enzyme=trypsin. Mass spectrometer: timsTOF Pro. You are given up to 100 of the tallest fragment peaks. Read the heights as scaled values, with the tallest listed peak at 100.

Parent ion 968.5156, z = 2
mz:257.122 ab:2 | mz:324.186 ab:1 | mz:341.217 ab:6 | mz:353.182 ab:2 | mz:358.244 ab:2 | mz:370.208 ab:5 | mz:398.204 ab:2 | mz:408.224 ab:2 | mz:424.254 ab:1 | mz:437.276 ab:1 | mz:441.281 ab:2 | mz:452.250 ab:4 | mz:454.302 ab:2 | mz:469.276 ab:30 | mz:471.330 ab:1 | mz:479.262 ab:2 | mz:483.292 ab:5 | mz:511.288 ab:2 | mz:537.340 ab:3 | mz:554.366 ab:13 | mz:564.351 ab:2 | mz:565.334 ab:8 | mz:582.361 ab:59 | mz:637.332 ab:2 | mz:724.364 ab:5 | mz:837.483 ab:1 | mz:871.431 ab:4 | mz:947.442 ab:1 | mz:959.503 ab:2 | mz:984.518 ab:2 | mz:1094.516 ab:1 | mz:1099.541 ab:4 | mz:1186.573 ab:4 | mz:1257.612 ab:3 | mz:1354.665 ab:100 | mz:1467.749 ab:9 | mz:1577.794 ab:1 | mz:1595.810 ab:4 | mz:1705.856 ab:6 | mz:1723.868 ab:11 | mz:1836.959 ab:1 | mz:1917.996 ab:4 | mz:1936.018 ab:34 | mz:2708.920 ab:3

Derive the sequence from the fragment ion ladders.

The precursor ion at m/z 968.5156 carries charge 2+, so its neutral mass is 1935.017 Da.

y ions: C-terminus first, starting mass water plus a proton (19.018):
y? 408.224: +389.206 = a stretch that the mass alone does not identify
y? 479.262: +71.038 = A
y? 637.332: +158.070 = possibly A + S, or G + T
y? 724.364: +87.032 = S
y? 871.431: +147.067 = F
y? 984.518: +113.087 = L/I
y? 1099.541: +115.023 = D
y? 1186.573: +87.032 = S
y? 1257.612: +71.039 = A
y? 1354.665: +97.053 = P
y? 1467.749: +113.084 = L/I
y? 1595.810: +128.061 = Q
y? 1723.868: +128.058 = Q
y? 1836.959: +113.091 = L/I
Difference between MH+ and the last y ion: 99.06 = V

In the b series, reading runs from the N-terminus and begins at a proton (1.007):
b? 341.217: +340.210 = a stretch that the mass alone does not identify
b? 469.276: +128.059 = Q
b? 582.361: +113.085 = L/I
b? 837.483: +255.122 = a stretch that the mass alone does not identify

Putting the steps together: VLQQLPASDLFS[158.070 Da]A[389.206 Da]. This is not a full sequence. L = Leu or Ile.

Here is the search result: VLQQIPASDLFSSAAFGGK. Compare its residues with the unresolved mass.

158.070 = SA (calculated 158.069)
389.206 = FGGK (calculated 389.206)
Its calculated mass is 1935.010 Da, and the precursor gives 1935.017.

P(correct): 99%
Fragment matches:
* 1354.67 = y14
* 582.36 = b5
* 1936.02 = prec
* 469.28 = b4
* 554.37 = a5
* 1723.87 = y17
* 1467.75 = y15
* 565.33 = b5-17
* 341.22 = b3
* 1705.86 = y17-18
* 370.21 = int. LQQ
* 483.29 = int. LQQI
* 724.36 = y8
* 452.25 = b4-17
* 1186.57 = y12
* 1099.54 = y11
* 1595.81 = y16
* 871.43 = y9
* 1257.61 = y13
* 564.35 = b5-18
* 257.12 = int. QQ
* 984.52 = y10
* 959.50 = prec-18^2
* 637.33 = y7
* 479.26 = y5
* 441.28 = a4
* 408.22 = y4
* 1836.96 = y18
* 1577.79 = y16-18
* 837.48 = b8